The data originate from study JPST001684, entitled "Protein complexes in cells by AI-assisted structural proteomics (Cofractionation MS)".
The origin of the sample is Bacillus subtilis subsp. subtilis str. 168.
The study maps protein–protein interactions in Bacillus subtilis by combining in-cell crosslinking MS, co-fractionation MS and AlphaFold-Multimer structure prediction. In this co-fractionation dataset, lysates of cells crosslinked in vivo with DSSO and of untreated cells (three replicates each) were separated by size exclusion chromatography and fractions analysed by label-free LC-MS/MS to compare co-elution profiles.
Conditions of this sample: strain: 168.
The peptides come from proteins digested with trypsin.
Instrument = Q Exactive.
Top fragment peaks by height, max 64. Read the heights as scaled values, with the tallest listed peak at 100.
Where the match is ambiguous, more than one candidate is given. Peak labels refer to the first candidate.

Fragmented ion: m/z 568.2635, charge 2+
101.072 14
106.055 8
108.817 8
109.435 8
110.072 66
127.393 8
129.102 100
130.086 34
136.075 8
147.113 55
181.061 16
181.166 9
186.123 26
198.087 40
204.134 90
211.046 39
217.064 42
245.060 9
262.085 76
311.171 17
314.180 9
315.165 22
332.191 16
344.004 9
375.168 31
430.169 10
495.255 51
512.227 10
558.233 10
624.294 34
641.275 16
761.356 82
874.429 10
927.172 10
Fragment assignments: 147.113 [y1 +K], 204.134 [y2 +G], 332.191 [y3 +Q], 495.255 [y4 +Y], 624.294 [y5 +E], 761.356 [y6 +H], 874.429 [y7 +I], 262.085 [b2 +M[Oxidation]N], 375.168 [b3 +I], 512.227 [b4 +H], 641.275 [b5 +E], 129.102 [y1-H2O], 130.086 [y1-NH3], 186.123 [y2-H2O], 314.180 [y3-H2O], 315.165 [y3-NH3], 198.087 [b2-CH4SO], 245.060 [b2-NH3], 311.171 [b3-CH4SO], 430.169 [internal HEY], 558.233 [internal HEYQ], 101.072 [imm Q], 110.072 [imm H], 136.075 [imm Y]
Leading candidate: M[Oxidation]NIHEYQGK
Posterior probability: 0.99
Theoretical neutral mass: 1134.5128 Da
Mass error: -0.3 ppm
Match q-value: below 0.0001
Protein match: Succinate--CoA ligase [ADP-forming] subunit beta (sucC, P80886)
Protein positions: 1-9
Organism: Bacillus subtilis
Order not fixed by the main ion series: M1-N2